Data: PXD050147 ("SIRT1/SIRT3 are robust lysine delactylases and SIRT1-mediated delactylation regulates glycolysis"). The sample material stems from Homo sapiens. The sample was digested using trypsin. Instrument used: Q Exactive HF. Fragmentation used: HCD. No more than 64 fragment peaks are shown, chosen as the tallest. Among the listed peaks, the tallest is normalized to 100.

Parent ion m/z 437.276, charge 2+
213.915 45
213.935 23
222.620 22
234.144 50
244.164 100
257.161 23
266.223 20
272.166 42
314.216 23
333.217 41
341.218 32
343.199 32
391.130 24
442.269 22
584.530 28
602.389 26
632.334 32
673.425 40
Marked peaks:
  244.164 a2
  234.144 y2
  272.166 b2
  333.217 y3
  673.425 y7
  341.218 internal AAVV
  343.199 b3
  602.389 y6
  442.269 b4
ID: K(+72.02)AAVVVSK
Est. probability: 75%
Measured neutral mass: 872.537 Da